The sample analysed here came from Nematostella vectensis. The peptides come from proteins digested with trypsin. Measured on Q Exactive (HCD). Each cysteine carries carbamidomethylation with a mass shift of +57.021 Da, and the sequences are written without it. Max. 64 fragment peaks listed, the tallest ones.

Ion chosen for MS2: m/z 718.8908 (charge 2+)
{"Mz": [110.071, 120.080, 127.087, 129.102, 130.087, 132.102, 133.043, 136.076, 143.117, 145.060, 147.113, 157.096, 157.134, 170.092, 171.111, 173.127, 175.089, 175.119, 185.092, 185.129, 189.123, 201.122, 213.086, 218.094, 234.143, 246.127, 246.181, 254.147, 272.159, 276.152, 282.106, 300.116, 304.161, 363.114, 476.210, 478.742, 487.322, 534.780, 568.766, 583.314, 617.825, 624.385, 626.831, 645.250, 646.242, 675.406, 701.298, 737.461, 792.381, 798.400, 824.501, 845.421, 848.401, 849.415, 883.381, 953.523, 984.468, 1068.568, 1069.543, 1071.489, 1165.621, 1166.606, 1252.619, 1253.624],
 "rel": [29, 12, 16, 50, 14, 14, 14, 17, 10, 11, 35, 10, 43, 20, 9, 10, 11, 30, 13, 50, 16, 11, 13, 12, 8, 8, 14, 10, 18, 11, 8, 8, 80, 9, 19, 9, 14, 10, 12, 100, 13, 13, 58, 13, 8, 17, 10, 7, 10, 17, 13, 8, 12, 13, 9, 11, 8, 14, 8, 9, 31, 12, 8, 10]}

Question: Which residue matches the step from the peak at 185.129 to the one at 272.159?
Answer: It works out to 87.030, which fits serine (S) (residue mass 87.032).

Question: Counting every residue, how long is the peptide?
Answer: The peptide has 13 residues.

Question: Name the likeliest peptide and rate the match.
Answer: ALSPDESLHIQVK
Estimated probability: 99%

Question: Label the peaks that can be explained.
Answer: y1 +K = 147.113; y2 +V = 246.181; y4 +IQ = 487.322; y5 +H = 624.385; y6 +L = 737.461; y7 +S = 824.501; y9 +DE = 1068.568; y9++ = 534.780; y10 +P = 1165.621; y10++ = 583.314; y11++ +S = 626.831; b2 +AL = 185.129; b3 +S = 272.159; y1-H2O = 129.102; y1-NH3 = 130.087; y11-H2O++ = 617.825; b3-H2O = 254.147; a2 = 157.134; int. SP-CO = 157.096; int. LS-CO = 173.127; int. SP = 185.092; int. LS = 201.122; int. PD = 213.086; int. SPD-H2O = 282.106; int. SPD = 300.116; imm(H) = 110.071

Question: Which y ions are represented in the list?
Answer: y1, y2, y4, y5, y6, y7, y9, y10 and y11.

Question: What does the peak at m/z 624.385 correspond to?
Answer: Peak m/z 624.385 -> y5: the last 5 residues (HIQVK), charge 1+.

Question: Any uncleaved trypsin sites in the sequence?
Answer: No, none.